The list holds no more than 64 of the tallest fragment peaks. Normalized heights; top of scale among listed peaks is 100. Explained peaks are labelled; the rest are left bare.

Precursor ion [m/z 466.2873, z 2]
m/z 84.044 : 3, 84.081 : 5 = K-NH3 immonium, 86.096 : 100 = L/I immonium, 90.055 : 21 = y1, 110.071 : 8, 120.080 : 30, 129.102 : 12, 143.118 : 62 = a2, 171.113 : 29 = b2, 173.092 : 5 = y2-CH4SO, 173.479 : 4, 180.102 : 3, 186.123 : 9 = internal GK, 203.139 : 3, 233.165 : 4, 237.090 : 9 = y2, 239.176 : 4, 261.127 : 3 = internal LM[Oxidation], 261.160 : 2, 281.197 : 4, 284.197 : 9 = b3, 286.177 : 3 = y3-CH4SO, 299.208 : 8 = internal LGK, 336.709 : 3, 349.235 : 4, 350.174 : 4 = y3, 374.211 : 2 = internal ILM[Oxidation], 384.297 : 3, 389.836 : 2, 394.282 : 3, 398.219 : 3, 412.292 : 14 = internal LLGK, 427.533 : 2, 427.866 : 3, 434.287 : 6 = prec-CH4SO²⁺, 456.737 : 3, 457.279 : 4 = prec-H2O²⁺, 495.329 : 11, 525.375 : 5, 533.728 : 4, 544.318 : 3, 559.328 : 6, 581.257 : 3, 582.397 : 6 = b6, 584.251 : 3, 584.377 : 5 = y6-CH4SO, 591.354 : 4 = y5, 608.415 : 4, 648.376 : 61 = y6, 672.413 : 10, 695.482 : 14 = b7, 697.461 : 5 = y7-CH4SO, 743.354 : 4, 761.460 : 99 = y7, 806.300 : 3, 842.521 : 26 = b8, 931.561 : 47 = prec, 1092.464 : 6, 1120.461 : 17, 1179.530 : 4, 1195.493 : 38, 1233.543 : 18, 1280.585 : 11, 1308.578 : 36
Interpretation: GLLGKILM[Oxidation]A
Confidence: confident, 99%
Mods: oxidation on M8
Chemical formula: C42H78N10O11S
Mass error: +3.0 ppm
Intensity explained: 66%
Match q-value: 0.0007
Protein: Nucleoside diphosphate kinase homolog 7 (NME7, Q9Y5B8)
Order not shown by the fragments: G1-L2, K5-I6

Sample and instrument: Origin (species): Homo sapiens. The sample: run type: fraction series; strain: SK-N-MC expressing HLA-A*02:01; material: cells; health: Ewing sarcoma; treatment: untreated; extract: HLA class I peptides (bb7.2 immunoprecipitation); fraction: 8. Prep note: protease digestion skipped. The instrument used was Orbitrap Fusion.